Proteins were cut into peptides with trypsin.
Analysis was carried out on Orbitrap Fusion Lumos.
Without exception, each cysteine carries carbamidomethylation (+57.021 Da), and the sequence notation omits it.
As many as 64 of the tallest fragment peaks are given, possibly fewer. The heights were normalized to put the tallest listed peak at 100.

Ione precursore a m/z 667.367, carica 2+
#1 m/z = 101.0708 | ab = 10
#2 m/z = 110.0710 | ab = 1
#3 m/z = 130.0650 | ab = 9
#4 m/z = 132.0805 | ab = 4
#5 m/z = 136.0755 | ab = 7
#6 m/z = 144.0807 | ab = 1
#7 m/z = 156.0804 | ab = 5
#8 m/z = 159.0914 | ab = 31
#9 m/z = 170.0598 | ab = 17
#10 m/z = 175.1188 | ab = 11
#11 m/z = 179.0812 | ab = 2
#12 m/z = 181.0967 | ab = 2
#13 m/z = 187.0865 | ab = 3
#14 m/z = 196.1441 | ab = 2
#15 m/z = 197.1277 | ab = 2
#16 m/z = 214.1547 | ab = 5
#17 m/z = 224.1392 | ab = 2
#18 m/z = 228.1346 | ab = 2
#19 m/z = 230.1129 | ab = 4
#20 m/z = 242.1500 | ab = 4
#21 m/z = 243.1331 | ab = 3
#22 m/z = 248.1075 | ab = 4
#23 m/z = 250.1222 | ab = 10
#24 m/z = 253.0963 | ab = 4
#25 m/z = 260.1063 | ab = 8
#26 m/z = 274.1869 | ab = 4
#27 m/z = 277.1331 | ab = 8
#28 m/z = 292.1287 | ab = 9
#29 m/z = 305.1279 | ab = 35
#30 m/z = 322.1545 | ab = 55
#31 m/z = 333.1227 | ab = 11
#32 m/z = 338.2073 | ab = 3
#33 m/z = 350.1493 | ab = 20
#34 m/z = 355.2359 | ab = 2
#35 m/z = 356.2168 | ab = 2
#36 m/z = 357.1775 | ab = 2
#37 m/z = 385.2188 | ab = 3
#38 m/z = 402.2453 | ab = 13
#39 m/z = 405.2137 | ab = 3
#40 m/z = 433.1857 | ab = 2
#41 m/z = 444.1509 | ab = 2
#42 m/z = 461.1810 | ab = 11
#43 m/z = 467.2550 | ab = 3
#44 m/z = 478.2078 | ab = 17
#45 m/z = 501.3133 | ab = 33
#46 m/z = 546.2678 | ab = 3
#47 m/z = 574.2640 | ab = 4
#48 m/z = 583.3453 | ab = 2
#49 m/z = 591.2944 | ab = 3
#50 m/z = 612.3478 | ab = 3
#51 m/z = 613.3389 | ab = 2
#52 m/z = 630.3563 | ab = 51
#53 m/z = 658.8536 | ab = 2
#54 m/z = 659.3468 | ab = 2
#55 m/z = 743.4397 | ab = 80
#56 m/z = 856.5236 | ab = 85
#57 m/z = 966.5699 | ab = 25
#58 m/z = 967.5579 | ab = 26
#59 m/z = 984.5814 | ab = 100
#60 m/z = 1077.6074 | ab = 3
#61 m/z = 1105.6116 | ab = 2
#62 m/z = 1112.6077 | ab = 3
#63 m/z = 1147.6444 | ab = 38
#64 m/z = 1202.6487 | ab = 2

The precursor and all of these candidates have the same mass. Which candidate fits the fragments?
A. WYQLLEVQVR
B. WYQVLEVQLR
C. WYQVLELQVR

Which one? A, WYQLLEVQVR.

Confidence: near certain, 99%
Peak annotations:
- 101.0708: imm. Q
- 136.0755: imm. Y
- 159.0914: imm. W
- 175.1188: y1
- 214.1547: internal QL-CO
- 228.1346: internal VQ
- 242.1500: internal QL
- 243.1331: internal LE
- 274.1869: y2
- 292.1287: internal YQ
- 322.1545: a2
- 338.2073: internal LLE-H2O
- 350.1493: b2
- 355.2359: internal QLL
- 356.2168: internal LLE
- 357.1775: internal EVQ
- 385.2188: y3-NH3
- 402.2453: y3
- 405.2137: internal YQL
- 461.1810: b3-NH3
- 478.2078: b3
- 501.3133: y4
- 574.2640: b4-NH3
- 591.2944: b4
- 612.3478: y5-H2O
- 630.3563: y5
- 658.8536: precursor-NH3(2+)
- 743.4397: y6
- 856.5236: y7
- 966.5699: y8-H2O
- 967.5579: y8-NH3
- 984.5814: y8
- 1147.6444: y9